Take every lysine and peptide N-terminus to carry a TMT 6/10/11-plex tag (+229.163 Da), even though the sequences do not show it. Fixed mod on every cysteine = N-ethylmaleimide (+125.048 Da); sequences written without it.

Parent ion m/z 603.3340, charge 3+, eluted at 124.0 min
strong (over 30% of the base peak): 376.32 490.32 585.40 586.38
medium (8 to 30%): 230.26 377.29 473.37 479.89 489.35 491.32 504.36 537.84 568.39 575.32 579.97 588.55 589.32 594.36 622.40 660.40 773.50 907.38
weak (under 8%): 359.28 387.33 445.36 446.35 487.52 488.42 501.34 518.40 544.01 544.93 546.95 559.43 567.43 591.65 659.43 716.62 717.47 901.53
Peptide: LFVALQGCMDK, firm, 99%
Mods: only the fixed ones
Formula: C76[13C]8H136N16[15N]2O21S2
Monoisotopic mass: 1806.9778 Da
Precursor error: +1.3 ppm
Matched intensity: 49%
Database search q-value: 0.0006
Protein's organism: Mus musculus
Neutral mass: 1806.980 Da
Assignments:
y(1) +K	376.32
y(2) +D	491.32
y(3) +M	622.40
y(5) +GC	907.38
y(6)^2 +Q	518.40
b(2) +LF	490.32
b(3) +V	589.32
b(4) +A	660.40
b(5) +L	773.50
b(5)^2	387.33
b(6) +Q	901.53
b(7)^2 +G	479.89
b(9)^2 +CM	659.43
y(1)-NH3	359.28
y(5)-H2O^2	445.36
y(1) 13C	377.29

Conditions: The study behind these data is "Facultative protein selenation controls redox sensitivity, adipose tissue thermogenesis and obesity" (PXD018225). The biological material was derived from Mus musculus. The sample was digested using trypsin. The fragmentation method was CID, and the measurements were made on LTQ Orbitrap Velos. Expect fragment mass errors of up to 0.5 m/z.